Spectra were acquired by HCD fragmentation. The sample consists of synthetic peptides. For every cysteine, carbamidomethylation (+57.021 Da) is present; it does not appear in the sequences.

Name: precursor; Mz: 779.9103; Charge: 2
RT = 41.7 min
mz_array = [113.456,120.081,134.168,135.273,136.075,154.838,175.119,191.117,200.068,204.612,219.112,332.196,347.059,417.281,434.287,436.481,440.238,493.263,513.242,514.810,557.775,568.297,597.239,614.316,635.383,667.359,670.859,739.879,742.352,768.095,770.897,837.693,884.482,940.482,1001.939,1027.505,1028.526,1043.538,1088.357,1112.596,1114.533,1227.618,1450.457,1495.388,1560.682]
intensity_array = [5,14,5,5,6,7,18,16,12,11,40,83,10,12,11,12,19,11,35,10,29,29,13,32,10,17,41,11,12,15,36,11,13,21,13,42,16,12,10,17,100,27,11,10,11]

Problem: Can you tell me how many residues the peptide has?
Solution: Its length is 13 residues.

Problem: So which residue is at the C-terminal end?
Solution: That is arginine (R).

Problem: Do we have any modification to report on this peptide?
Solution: No, nothing to report.

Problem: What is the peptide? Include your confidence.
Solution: {"AFLLSSCLVQHQR": "confident, 99%"}

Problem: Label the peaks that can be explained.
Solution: F immonium = 120.081, y1 = 175.119, a2 = 191.117, b2 = 219.112, b3 = 332.196, y3 = 440.238, y9 2+ = 557.775, y4 = 568.297, y10 2+ = 614.316, y5 = 667.359, y11 2+ = 670.859, precursor-H2O 2+ = 770.897, y7 = 940.482, y8 = 1027.505, y9 = 1114.533, y10 = 1227.618

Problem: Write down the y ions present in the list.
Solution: y1, y3, y4, y5, y7, y8, y9, y10 and y11.

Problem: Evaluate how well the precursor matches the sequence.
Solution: Since the calculated m/z is 779.9116, the error works out to -1.6 ppm.